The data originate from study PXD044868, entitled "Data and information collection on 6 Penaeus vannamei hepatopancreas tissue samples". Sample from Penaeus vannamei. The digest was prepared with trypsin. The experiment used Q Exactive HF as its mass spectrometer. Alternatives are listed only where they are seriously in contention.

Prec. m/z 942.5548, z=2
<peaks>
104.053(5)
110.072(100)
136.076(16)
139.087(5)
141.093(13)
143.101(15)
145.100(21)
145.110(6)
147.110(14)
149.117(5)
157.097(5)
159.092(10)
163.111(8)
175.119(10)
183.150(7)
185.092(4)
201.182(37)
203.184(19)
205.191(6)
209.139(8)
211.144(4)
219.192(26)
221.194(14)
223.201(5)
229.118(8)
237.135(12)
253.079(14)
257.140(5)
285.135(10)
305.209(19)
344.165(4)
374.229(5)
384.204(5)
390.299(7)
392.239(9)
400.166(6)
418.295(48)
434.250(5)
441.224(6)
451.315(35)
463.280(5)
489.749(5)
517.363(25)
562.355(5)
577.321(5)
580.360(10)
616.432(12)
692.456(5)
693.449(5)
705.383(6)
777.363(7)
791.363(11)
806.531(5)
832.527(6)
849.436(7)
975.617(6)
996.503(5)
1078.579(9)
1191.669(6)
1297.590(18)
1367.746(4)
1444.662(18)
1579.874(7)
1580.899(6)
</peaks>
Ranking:
#1 [iTRAQ8plex]-LVVTDMDLIEK[iTRAQ8plex] | confident
Elemental formula: C70[13C]14H146N18[15N]2O25S
Calculated mass: 1883.0899 Da
Error: +2.7 ppm
Explained intensity: 23%
Bonds covered: 7 of 10
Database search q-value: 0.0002
Protein match: E1 ubiquitin-activating enzyme (C7M84_022108, A0A423U7J2)
Measured neutral mass: 1883.095 Da
Order not shown by the fragments: T4-D7
Peak assignments: y1+ (451.315), y2+ (580.360), y3+ (693.449), y4+ (806.531), y9+ (1367.746), b1+ (418.295), b2+ (517.363), b3+ (616.432), b7+ (1078.579), b8+ (1191.669), y2-H2O+ (562.355), a1+ (390.299), immonium M (104.053)